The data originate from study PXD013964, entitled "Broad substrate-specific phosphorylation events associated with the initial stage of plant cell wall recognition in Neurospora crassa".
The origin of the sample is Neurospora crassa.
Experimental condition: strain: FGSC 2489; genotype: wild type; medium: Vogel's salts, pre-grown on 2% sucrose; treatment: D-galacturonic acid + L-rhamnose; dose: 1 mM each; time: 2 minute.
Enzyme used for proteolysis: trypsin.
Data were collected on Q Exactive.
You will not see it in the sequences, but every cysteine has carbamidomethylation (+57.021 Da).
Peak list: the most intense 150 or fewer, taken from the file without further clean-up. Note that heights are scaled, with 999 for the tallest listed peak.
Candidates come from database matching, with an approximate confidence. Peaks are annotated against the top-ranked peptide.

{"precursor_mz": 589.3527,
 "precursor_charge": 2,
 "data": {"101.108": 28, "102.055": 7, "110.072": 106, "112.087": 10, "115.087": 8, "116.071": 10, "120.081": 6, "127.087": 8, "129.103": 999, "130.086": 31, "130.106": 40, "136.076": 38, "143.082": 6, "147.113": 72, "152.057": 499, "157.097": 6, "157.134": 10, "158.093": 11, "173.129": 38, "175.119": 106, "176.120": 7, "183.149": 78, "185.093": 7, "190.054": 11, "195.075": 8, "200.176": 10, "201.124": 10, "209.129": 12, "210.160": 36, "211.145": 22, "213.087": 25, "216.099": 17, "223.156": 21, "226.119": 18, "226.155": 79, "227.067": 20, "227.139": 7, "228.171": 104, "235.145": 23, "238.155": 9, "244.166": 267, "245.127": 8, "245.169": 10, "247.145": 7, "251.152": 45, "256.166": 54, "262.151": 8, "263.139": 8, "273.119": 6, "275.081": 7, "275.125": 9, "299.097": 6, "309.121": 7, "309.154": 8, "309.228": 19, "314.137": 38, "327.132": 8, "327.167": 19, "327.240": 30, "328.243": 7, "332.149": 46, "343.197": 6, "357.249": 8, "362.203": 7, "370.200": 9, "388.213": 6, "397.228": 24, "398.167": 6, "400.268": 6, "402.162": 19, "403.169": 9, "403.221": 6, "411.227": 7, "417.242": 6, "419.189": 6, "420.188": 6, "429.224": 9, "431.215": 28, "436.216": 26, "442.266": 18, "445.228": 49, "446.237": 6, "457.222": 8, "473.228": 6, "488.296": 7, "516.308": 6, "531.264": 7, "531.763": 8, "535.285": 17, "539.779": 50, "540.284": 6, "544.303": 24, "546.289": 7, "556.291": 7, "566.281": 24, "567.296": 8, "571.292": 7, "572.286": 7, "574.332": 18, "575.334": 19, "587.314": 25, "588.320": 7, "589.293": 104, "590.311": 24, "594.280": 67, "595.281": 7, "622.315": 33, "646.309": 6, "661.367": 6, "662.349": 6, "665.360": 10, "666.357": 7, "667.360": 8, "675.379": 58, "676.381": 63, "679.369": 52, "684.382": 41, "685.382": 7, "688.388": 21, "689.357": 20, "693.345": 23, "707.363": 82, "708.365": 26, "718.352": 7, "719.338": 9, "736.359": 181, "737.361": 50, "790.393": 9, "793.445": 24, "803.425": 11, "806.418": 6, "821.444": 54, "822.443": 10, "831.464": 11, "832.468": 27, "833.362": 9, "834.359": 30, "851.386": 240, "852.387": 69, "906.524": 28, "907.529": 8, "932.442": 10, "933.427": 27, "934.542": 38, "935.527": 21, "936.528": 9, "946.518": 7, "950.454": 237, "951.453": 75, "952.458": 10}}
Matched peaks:
m/z 101.11: a1
m/z 110.07: imm H
m/z 129.10: y1-H2O
m/z 130.09: y1-NH3
m/z 130.11: y1-H2O iso1
m/z 136.08: imm Y
m/z 147.11: y1
m/z 200.18: a2
m/z 210.16: b2-H2O
m/z 211.15: b2-NH3
m/z 226.16: y2-H2O
m/z 227.14: y2-NH3
m/z 228.17: b2
m/z 244.17: y2
m/z 245.17: y2 iso1
m/z 357.25: y3
m/z 411.23: b7²⁺
m/z 667.36: b6-NH3
m/z 684.38: b6
m/z 685.38: b6 iso1
m/z 688.39: y6
m/z 793.45: a7
m/z 803.43: b7-H2O
m/z 821.44: b7
m/z 822.44: b7 iso1
Suggested sequence: KVYVGHHIPK - probable, 90%
Modified residues: none
Molecular formula: C56H88N16O12
Calculated monoisotopic mass: 1176.6768 Da
Explained intensity: 36%
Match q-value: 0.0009
Protein's organism: Neurospora crassa